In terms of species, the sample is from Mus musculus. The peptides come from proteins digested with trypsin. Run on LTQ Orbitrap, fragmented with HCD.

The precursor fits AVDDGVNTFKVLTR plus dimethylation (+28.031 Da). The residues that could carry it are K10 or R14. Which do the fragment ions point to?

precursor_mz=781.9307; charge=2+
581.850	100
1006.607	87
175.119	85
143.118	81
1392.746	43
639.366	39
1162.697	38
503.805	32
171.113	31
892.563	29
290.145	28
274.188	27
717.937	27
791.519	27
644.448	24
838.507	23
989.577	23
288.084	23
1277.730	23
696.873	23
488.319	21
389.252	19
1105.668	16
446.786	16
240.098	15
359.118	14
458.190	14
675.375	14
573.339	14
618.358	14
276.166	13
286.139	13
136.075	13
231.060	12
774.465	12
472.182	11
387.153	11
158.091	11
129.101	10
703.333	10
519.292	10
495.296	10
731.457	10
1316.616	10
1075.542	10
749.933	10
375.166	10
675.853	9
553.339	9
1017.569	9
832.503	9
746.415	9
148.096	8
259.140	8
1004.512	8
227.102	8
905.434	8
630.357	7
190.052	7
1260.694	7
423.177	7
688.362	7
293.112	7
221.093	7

Fits K10, not R14: y1 at 175.119, y3 at 389.252 and y4 at 488.319. With the modification at K10, the peptide reads AVDDGVNTFK[+28.0313]VLTR.

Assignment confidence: high
Labelled peaks: 143.12 a2, 158.09 y1-NH3, 171.11 b2, 175.12 y1, 231.06 int(DD), 259.14 y2-NH3, 276.17 y2, 286.14 b3, 288.08 int(DDG), 387.15 int(VDDG), 389.25 y3, 446.79 y7 2+, 458.19 b5, 488.32 y4, 495.30 y8-NH3 2+, 503.81 y8 2+, 519.29 int(NTFK[+28.0313]), 553.34 y9 2+, 573.34 y10-NH3 2+, 581.85 y10 2+, 630.36 y11-H2O 2+, 639.37 y11 2+, 644.45 y5, 688.36 y12-NH3 2+, 696.87 y12 2+, 746.42 y13 2+, 791.52 y6, 892.56 y7, 989.58 y8-NH3, 1006.61 y8, 1075.54 b10, 1105.67 y9, 1162.70 y10, 1260.69 y11-NH3, 1277.73 y11, 1392.75 y12